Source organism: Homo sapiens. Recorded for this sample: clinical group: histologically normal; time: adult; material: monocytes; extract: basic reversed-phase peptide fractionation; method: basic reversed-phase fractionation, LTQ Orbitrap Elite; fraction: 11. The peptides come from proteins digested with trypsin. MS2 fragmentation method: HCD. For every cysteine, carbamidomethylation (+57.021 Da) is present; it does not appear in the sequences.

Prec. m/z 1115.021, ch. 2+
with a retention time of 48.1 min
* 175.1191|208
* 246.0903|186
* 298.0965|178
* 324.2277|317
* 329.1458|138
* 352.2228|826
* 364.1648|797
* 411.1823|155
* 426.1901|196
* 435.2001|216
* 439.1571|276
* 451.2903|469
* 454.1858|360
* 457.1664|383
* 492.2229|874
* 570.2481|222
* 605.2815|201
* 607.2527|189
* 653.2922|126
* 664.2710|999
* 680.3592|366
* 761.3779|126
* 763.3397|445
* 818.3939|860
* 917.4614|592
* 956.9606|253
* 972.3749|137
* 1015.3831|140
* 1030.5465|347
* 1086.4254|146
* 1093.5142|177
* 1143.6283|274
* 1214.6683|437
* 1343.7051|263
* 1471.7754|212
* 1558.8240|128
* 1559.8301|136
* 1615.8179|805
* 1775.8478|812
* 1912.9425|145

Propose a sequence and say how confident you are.
[+43.0058]-AMAHCGSQEALIVGGVGCNVR
Match confidence: secure
Next best: none

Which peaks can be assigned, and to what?
mz,ion
175.1191,y1
605.2815,y5
761.3779,y7
818.3939,y8
917.4614,y9
1030.5465,y10
1143.6283,y11
1214.6683,y12
1343.7051,y13
1471.7754,y14
1558.8240,y15
1615.8179,y16
1775.8478,y17
1912.9425,y18
956.9606,y18++
246.0903,b2
454.1858,b4
1015.3831,b9
1086.4254,b10
763.3397,b15++
426.1901,a4
298.0965,internal HC
329.1458,internal QEA
1559.8301,y15 iso1

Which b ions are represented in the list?
b2, b4, b9, b10 and b15.

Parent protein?
tRNA N6-adenosine threonylcarbamoyltransferase (OSGEP, Q9NPF4), residues 248 to 268.

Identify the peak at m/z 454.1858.
The ion b4 accounts for m/z 454.1858: the first 4 residues (AMAH), charge 1+.

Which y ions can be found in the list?
y1, y5, y7, y8, y9, y10, y11, y12, y13, y14, y15, y16, y17 and y18.